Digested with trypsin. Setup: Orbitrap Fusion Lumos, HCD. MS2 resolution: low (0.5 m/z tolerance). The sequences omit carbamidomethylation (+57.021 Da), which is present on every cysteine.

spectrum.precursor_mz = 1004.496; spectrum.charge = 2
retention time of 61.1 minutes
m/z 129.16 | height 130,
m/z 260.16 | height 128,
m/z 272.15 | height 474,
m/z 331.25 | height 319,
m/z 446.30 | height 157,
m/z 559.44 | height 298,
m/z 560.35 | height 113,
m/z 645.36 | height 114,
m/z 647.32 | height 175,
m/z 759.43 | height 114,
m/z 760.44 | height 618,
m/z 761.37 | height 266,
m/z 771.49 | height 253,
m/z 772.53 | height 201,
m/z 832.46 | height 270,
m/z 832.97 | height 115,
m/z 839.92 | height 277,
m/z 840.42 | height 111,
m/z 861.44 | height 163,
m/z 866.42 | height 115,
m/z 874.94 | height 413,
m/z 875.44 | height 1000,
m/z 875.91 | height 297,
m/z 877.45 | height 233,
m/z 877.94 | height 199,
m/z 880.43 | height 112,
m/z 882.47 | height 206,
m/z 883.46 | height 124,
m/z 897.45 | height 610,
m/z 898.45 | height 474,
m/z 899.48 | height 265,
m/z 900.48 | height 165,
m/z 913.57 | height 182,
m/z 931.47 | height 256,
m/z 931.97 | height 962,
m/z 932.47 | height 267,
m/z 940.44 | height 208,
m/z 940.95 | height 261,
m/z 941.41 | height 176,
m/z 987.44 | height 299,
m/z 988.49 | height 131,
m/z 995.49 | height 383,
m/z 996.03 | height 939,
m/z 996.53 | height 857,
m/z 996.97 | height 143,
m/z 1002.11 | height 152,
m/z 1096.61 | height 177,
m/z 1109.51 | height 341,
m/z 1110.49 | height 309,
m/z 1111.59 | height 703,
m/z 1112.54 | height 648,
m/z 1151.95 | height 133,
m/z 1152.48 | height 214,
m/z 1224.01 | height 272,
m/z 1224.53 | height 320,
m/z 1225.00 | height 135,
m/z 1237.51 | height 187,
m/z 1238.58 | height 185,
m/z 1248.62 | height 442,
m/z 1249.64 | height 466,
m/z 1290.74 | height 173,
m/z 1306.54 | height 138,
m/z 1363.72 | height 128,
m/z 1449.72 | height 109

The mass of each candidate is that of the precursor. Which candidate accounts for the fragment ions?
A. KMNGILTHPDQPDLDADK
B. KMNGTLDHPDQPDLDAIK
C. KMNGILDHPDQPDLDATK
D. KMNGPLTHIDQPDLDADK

(B)
b and y ions matched: 4 for A, 18 for B, 9 for C and 4 for D.

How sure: firm
Ion assignments: 1111.59 [y10+] | 760.44 [b7+] | 897.45 [b8+] | 1248.62 [y11+] | 874.94 [y16++ or b16++] | 995.49 [precursor-H2O++] | 1109.51 [b10+] | 331.25 [y3+] | 559.44 [y5+] | 761.37 [b7+ isotope] | 899.48 [y8+] | 931.47 [b17++ or y17-H2O++] | 771.49 [y7+] | 940.44 [y17++] | 882.47 [y8-NH3+] | 1237.51 [b11+] | 900.48 [y8+ isotope] | 446.30 [y4+] | 129.16 [y1-H2O+] | 1363.72 [y12+] | 260.16 [b2+ or y2+] | 883.46 [y8-NH3+ isotope] | 645.36 [b6+] | 560.35 [y5+ isotope] | 880.43 [b8-NH3+] | 1449.72 [b13+]